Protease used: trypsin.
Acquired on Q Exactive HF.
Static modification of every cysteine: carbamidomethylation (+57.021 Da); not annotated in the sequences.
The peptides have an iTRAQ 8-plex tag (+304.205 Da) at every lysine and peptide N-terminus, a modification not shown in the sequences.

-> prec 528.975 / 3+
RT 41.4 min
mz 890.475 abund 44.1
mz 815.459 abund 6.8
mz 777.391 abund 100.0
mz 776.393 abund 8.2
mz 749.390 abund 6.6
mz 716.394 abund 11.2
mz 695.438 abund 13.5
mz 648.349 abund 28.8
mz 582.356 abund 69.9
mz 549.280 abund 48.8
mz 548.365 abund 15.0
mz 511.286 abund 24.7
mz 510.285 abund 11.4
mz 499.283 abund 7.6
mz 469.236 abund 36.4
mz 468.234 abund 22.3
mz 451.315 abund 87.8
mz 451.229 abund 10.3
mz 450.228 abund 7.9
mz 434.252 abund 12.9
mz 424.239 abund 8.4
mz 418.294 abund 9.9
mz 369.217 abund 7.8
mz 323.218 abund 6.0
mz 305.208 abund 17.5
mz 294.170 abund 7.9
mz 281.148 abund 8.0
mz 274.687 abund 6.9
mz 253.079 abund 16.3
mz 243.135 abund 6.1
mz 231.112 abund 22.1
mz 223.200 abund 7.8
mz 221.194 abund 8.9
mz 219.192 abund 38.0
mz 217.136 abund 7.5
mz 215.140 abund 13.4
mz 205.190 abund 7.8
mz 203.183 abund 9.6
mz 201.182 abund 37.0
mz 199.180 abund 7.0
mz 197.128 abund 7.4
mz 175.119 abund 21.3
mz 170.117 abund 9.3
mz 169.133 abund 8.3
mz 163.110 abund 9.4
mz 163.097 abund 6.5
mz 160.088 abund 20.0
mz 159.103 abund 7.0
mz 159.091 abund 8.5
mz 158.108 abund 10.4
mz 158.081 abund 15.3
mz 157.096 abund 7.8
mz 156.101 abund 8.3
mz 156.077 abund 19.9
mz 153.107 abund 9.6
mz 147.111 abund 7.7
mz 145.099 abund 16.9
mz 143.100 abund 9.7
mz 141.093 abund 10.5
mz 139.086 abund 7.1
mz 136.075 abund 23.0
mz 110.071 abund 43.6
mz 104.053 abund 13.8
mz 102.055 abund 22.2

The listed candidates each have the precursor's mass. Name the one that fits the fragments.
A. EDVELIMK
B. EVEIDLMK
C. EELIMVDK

The answer is A.

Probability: 99%
Interpreted peaks: {"451.32": "y1", "582.36": "y2", "695.44": "y3", "434.25": "b1", "549.28": "b2", "648.35": "b3", "777.39": "b4", "890.48": "b5", "102.06": "immonium E", "104.05": "immonium M"}